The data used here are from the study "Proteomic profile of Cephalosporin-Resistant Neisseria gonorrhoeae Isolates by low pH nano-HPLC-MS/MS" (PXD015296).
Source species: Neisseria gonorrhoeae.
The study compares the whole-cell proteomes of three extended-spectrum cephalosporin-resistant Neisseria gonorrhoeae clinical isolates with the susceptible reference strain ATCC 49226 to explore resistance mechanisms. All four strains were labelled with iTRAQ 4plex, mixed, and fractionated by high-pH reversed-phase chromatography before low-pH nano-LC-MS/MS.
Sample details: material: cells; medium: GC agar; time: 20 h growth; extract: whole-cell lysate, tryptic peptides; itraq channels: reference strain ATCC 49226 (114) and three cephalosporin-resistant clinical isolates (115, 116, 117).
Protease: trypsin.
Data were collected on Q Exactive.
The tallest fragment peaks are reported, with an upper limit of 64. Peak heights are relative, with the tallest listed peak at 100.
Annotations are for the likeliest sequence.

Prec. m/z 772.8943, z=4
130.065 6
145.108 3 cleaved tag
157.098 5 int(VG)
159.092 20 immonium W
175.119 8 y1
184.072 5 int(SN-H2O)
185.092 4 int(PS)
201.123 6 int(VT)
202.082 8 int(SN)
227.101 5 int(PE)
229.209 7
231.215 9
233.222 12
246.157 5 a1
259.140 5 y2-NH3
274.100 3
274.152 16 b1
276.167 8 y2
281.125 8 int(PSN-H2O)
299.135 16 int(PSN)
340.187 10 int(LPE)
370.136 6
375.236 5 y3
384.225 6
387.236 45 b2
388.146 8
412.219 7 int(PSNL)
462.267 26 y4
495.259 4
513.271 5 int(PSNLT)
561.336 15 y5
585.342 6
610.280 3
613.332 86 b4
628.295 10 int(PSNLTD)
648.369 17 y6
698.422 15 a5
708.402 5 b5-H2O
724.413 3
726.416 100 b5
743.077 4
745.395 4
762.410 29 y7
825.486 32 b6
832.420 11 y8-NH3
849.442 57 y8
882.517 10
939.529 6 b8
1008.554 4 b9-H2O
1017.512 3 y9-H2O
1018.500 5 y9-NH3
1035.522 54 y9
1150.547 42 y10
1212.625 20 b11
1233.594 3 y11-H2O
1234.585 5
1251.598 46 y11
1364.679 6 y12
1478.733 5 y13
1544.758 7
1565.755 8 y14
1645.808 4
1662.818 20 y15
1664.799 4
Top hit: (+144.10)-ELPELVGGSADLTPSNLTDWSNSVSVTR
How sure: secure, 99%
Also possible: none
Calculated mass: 3087.5482 Da | Measured neutral mass: 3087.548 Da